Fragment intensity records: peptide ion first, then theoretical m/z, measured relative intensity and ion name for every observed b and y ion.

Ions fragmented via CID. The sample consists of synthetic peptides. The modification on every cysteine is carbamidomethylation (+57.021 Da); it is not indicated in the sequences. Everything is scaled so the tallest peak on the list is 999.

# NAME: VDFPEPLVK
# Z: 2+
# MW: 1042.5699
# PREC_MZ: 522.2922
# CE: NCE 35
  Peak m/z  INTENSITY        Ion
================================
   215.103        150         b2
   341.710         20      y6^2+
   362.171        350         b3
   415.245        949      y7^2+
   456.318         60         y4
   459.224         10         b4
   472.758         10      y8^2+
   585.361         60         y5
   588.266         30         b5
   682.413        999         y6
   829.482        410         y7
   897.472         60         b8
   944.509         50         y8
$$$$

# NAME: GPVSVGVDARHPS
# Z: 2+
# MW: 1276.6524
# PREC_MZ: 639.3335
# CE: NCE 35
  Peak m/z  INTENSITY        Ion
================================
   203.103        160         y2
   254.150         40         b3
   340.162         40         y3
   341.182         50         b4
   419.712         50      y8^2+
   440.250         70         b5
   469.246        300      y9^2+
   469.756         50     b10^2+
   496.263        100         y4
   497.272         60         b6
   512.762        390     y10^2+
   538.286        270     b11^2+
   562.296         70     y11^2+
   567.300        589         y5
   586.812        559     b12^2+
   596.340        110         b7
   610.823        170     y12^2+
   682.327        360         y6
   711.367        180         b8
   781.395        180         y7
   782.404         70         b9
   838.417        999         y8
   937.485        190         y9
   938.505        210        b10
  1024.517        220        y10
  1075.564        659        b11
  1123.585         30        y11
$$$$

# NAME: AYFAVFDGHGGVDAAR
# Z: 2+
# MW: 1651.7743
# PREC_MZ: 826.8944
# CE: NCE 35
  Peak m/z  INTENSITY        Ion
================================
   235.108         20         b2
   317.193        180         y3
   382.176        220         b3
   391.699         10      y8^2+
   420.210         20      y9^2+
   432.220         60         y4
   453.213        240         b4
   477.723         20     y10^2+
   531.289         20         y5
   551.257        110     y11^2+
   552.282        160         b5
   588.310        120         y6
   600.791        150     y12^2+
   636.310        110     y13^2+
   645.331        450         y7
   699.350         50         b6
   709.844        360     y14^2+
   739.839         20     b15^2+
   782.390        240         y8
   791.376         50     y15^2+
   814.377         60         b7
   839.412        569         y9
   871.398         20         b8
   954.439        480        y10
  1008.457        210         b9
  1065.479         90        b10
  1101.507        999        y11
  1122.500         30        b11
  1200.576        210        y12
  1221.569         60        b12
  1271.613         90        y13
  1336.596        180        b13
  1407.633         30        b14
  1418.681         20        y14
  1478.670         50        b15
$$$$

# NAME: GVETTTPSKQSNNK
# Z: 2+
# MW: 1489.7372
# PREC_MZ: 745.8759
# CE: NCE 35
  Peak m/z  INTENSITY        Ion
================================
   261.156         30         y2
   375.199         20         y3
   387.187         50         b4
   451.235         20      b9^2+
   451.738         20      y8^2+
   462.231         90         y4
   488.235         20         b5
   502.262         20      y9^2+
   552.786        150     y10^2+
   558.780         20     b11^2+
   589.283         50         b6
   590.289         40         y5
   603.310        380     y11^2+
   667.831        250     y12^2+
   672.823         30     b13^2+
   718.384         40         y6
   805.416         20         y7
   902.469        999         y8
  1003.517        290         y9
  1029.521         70        b10
  1104.564        130        y10
  1116.553         20        b11
  1205.612         70        y11
  1230.596         30        b12
  1344.639         40        b13
$$$$

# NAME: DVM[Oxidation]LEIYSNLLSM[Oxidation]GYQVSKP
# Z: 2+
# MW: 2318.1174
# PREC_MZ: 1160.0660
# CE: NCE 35
  Peak m/z  INTENSITY        Ion
================================
   331.198         53         y3
   362.138         53         b3
   430.266        266         y4
   475.222         40         b4
   558.325        320         y5
   604.265        266         b5
   717.349        413         b6
   720.364         13     y13^2+
   721.388         93         y6
   778.409        400         y7
   858.437         13     y15^2+
   880.412        426         b7
   922.959         27     y16^2+
   925.445        280         y8
   967.444        200         b8
   979.501         27     y17^2+
  1012.477        999         y9
  1053.018         40     y18^2+
  1081.487         93         b9
  1102.534        906     b19^2+
  1125.561        373        y10
  1194.571        773        b10
  1238.645        120        y11
  1307.655        919        b11
  1352.688        133        y12
  1394.687        186        b12
  1439.720        266        y13
  1541.723        200        b13
  1598.744         80        b14
  1602.783        160        y14
  1715.867         53        y15
  1761.807        453        b15
  1889.866        320        b16
  1988.934        613        b17
$$$$

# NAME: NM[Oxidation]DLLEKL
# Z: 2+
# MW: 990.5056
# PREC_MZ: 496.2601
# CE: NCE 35
  Peak m/z  INTENSITY        Ion
================================
   251.665         79      y4^2+
   260.197        605         y2
   262.086        342         b2
   377.113        263         b3
   389.239        447         y3
   430.713        447      b7^2+
   439.239        394      y7^2+
   490.197        184         b4
   502.324        263         y4
   603.281        368         b5
   615.408        210         y5
   730.435        999         y6
   732.323        868         b6
   860.418        342         b7
   877.470         26         y7
$$$$

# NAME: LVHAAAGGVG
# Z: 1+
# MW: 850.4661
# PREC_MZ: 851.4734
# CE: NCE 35
  Peak m/z  INTENSITY        Ion
================================
   350.219         20         b3
   421.256         50         b4
   492.293         90         b5
   502.262         20         y7
   563.330        210         b6
   620.352        130         b7
   639.321        130         y8
   677.373        300         b8
   738.389         30         y9
   776.441        999         b9
$$$$